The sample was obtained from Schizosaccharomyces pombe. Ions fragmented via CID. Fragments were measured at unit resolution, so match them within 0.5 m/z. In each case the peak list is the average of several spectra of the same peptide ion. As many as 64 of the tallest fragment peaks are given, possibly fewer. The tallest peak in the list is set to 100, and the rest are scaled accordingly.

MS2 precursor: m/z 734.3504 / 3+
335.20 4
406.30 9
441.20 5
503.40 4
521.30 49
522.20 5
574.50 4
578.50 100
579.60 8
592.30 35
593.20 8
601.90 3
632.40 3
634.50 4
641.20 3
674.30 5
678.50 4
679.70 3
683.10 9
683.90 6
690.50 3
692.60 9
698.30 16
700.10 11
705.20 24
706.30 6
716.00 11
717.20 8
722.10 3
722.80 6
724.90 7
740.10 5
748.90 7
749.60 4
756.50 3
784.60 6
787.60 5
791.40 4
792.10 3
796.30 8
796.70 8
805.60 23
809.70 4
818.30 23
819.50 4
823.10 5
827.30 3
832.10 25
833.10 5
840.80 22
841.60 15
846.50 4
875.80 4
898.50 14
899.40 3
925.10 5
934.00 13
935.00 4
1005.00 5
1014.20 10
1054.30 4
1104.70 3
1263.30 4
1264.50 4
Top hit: YVHM(+15.99)SSAYVDTILLADAC(+57.02)R
Estimated probability: 0.99
Modified residues: oxidation on M4 and carbamidomethylation on C18; Molecular formula: C95H149N25O31S2; Calculated monoisotopic mass: 2200.0293 Da; From protein: LSM complex subunit lsm2 (lsm2, O94408); Order not shown by the fragments: Y1-S5, S6-I12
Ions assigned:
y2	335.20
y3	406.30
y4	521.30
y5	592.30
y7	818.30
y14²⁺	784.60
b5	634.50
b12²⁺	692.60
b13²⁺	748.90
b14²⁺	805.60
b15²⁺	840.80
b16²⁺	898.50
b17²⁺	934.00
b18²⁺	1014.20
b14-H2O²⁺	796.30
b15-H2O²⁺	832.10
y6 or y12²⁺	705.20
y4+i	522.20
y5+i	593.20